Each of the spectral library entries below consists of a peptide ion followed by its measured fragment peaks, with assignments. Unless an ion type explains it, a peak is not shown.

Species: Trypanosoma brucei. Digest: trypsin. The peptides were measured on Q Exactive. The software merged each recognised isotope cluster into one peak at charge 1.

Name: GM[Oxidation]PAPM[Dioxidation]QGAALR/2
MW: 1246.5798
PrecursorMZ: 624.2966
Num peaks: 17
104.053 2 imm(M)
141.103 8 internal PA-CO
169.098 7 internal PA
175.119 3 y1
205.065 11 b2
261.091 3 internal PM[Dioxidation]
309.156 4 b4-CH4SO
345.160 1 a4
373.155 4 b4
389.150 1 internal PM[Dioxidation]Q
487.300 3 y5
615.361 4 y6
778.390 4 y7
858.422 3 y8-NH3
875.442 100 y8
946.480 10 y9
1043.532 61 y10
Confidence in the match: 90%

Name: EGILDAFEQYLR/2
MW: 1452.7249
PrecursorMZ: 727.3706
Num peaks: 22
101.072 5 imm(Q)
102.056 5 a1
120.081 18 imm(F)
136.076 18 imm(Y)
169.061 13 b2-H2O
175.119 26 y1
187.072 39 b2
201.123 3 internal LD-CO
229.119 13 internal LD
272.162 4 a3
282.146 7 b3-H2O
288.204 10 y2
300.156 34 b3
451.269 5 y3
510.256 13 b5-H2O
579.324 13 y4
708.371 37 y5
855.435 52 y6
926.474 75 y7
1024.480 3 y8-NH3
1041.500 100 y8
1154.583 73 y9
Confidence in the match: 99%